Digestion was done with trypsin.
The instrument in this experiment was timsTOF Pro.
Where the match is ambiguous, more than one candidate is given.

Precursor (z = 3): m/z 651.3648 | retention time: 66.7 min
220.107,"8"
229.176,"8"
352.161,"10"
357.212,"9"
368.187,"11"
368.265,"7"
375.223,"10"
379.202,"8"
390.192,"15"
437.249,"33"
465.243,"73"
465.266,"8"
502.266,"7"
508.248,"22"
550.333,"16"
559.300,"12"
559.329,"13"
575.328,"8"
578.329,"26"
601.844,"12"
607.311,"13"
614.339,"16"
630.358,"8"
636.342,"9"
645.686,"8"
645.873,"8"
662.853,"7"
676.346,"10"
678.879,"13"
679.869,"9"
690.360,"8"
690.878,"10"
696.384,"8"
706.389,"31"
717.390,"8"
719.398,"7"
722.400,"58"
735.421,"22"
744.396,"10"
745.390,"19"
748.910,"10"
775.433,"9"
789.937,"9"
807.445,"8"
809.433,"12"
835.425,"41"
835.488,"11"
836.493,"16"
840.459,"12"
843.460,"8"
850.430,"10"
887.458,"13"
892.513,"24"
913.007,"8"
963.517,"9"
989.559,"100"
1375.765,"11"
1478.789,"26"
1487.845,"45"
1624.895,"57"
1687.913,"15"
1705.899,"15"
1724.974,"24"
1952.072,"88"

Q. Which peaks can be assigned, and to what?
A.
| m/z | ion |
|---|---|
| 989.559 | y9 |
| 1952.072 | p |
| 465.243 | b4 |
| 722.400 | y6 |
| 1624.895 | y14 |
| 1487.845 | y13 |
| 835.425 | b7 |
| 437.249 | a4 |
| 706.389 | b6 |
| 578.329 | b5 |
| 892.513 | y8 |
| 735.421 | y13-H2O(2+) |
| 508.248 | int. HIQE |
| 550.333 | y10-H2O(2+) |
| 559.329 | y10(2+) |
| 678.879 | y12-H2O(2+) |
| 559.300 | b10(2+) |
| 835.488 | y7 |
| 352.161 | int. DVH |
| 375.223 | y3 |
| 357.212 | y3-H2O |
| 963.517 | b8 |
| 575.328 | y15(3+) |
| 645.686 | p-NH3(3+) |
| 502.266 | int. PGISF |

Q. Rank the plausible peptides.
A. IDVHIQEKPGISFLEVK [99%]